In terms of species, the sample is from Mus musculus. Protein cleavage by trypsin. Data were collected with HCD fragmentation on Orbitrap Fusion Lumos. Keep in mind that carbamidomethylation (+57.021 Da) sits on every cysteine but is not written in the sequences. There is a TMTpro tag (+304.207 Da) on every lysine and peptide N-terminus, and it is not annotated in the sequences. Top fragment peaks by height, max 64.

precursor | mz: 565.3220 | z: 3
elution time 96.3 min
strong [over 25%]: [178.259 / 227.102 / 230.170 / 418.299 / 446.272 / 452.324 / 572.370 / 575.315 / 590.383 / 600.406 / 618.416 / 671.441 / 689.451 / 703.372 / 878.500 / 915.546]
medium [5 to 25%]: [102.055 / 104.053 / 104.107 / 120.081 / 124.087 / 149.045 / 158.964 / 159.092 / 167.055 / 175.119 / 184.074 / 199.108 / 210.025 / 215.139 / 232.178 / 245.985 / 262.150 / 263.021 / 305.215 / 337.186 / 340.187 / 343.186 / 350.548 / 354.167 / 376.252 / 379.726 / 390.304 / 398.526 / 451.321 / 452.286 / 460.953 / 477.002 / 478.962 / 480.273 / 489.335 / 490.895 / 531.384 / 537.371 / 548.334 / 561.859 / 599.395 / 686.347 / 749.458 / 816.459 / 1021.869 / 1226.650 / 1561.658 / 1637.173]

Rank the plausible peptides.
LLSMELQEALSR
Conf.: high, 99%
Could also be: n/a

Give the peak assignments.
102.055 is immonium E, 104.053 is immonium M, 175.119 is y1, 262.150 is y2, 305.215 is whole tag, 343.186 is y6-H2O(2+), 390.304 is a1, 418.299 is b1, 446.272 is y4, 531.384 is b2, 575.315 is y5, 600.406 is b3-H2O, 618.416 is b3, 686.347 is y6-NH3, 703.372 is y6, 749.458 is b4, 816.459 is y7, 878.500 is b5